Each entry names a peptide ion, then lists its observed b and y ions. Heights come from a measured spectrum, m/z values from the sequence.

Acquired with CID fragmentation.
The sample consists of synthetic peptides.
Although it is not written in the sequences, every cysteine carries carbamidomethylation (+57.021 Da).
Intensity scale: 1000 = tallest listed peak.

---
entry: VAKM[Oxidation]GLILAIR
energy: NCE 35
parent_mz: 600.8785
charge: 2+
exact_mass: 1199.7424
peak_mz: [175.119, 288.203, 299.208, 359.240, 365.220, 446.243, 457.281, 472.324, 503.265, 513.823, 515.826, 551.344, 585.408, 616.349, 698.492, 729.433, 755.514, 842.517, 902.549, 913.554, 1026.638, 1030.644]
intensity: [39, 53, 79, 118, 13, 132, 26, 197, 26, 13, 1000, 342, 250, 66, 66, 92, 513, 79, 605, 39, 145, 39]
ion: ["y1", "y2", "b3", "y3", "b7(2+)", "b4", "b9(2+)", "y4", "b5", "b10(2+)", "y9(2+)", "y10(2+)", "y5", "b6", "y6", "b7", "y7", "b8", "y8", "b9", "b10", "y9"]

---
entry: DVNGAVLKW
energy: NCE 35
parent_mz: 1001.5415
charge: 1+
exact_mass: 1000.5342
peak_mz: [329.146, 333.192, 386.167, 446.276, 457.204, 545.345, 556.273, 616.382, 669.357, 673.403, 787.446, 797.452, 886.515]
intensity: [10, 210, 80, 480, 490, 230, 940, 60, 1000, 160, 220, 290, 510]
ion: ["b3", "y2", "b4", "y3", "b5", "y4", "b6", "y5", "b7", "y6", "y7", "b8", "y8"]

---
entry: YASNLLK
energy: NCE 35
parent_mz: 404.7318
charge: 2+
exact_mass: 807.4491
peak_mz: [147.113, 235.108, 260.197, 322.140, 373.281, 487.324, 549.267, 574.356, 645.393, 662.351]
intensity: [50, 330, 30, 10, 10, 20, 20, 1000, 240, 30]
ion: ["y1", "b2", "y2", "b3", "y3", "y4", "b5", "y5", "y6", "b6"]

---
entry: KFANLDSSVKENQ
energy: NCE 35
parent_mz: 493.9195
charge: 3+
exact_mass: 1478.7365
peak_mz: [147.076, 261.119, 276.171, 309.166, 345.184, 347.208, 352.682, 388.701, 390.162, 396.198, 432.217, 453.712, 461.251, 481.751, 518.257, 545.798, 574.335, 602.794, 610.320, 617.325, 667.341, 676.328, 689.362, 704.357, 776.394, 791.389, 863.426, 962.494]
intensity: [73, 24, 24, 73, 293, 49, 122, 293, 49, 317, 73, 49, 171, 24, 634, 49, 171, 49, 98, 366, 805, 1000, 293, 146, 98, 195, 73, 24]
ion: ["y1", "y2", "b2", "y5(2+)", "b6(2+)", "b3", "y6(2+)", "b7(2+)", "y3", "y7(2+)", "b8(2+)", "y8(2+)", "b4", "b9(2+)", "y4", "b10(2+)", "b5", "y11(2+)", "b11(2+)", "y5", "b12(2+)", "y12(2+)", "b6", "y6", "b7", "y7", "b8", "b9"]